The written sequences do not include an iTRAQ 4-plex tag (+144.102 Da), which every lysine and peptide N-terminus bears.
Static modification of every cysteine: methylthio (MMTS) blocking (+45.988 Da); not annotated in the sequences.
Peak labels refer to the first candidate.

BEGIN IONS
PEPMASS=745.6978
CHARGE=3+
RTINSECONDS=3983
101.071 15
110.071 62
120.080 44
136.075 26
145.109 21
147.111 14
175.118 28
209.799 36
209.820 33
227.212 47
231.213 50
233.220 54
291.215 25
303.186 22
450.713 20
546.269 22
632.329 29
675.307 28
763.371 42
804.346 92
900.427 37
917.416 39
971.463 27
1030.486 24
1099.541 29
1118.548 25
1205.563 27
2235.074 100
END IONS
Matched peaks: [(2235.074, "precursor"), (804.346, "b6"), (110.071, "imm(H)"), (120.080, "imm(F)"), (763.371, "y6"), (917.416, "b7"), (900.427, "y7"), (632.329, "y5"), (1099.541, "b9-H2O"), (675.307, "b5"), (175.118, "y1"), (1205.563, "y10"), (971.463, "y8"), (1118.548, "y9"), (546.269, "b4"), (145.109, "whole tag"), (450.713, "y7²⁺"), (101.071, "imm(Q)")]
Top candidate: GTNEEELISFAHMLSQER
Probability: 0.99
Formula: C92[13C]3H151N26[15N]O33S
Calculated mass: 2234.0759 Da
Precursor error: -1.9 ppm
Share of listed intensity explained: 67%
Backbone bonds with an ion: 11 of 17
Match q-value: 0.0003
Protein match: Patatin (TRITD_4Av1G005140, A0A9R0S210)
Location: 403-420
Protein's organism: Triticum turgidum
Precursor neutral mass: 2234.072 Da
Residues whose order the peaks leave open: G1-E4, L14-E17

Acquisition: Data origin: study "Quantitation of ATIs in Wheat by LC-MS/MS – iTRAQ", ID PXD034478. Species listed for the study: Triticum aestivum and Triticum turgidum subsp. durum. Experimental condition: material: wholemeal flour (grain); extract: total extractable protein (50% 1-propanol, Tris-HCl, DTT), tryptic peptides; itraq mix: control cultivar (114, 116) and ATI-silenced line (115, 117). The sample was digested using trypsin. For these measurements the instrument was Q Exactive HF.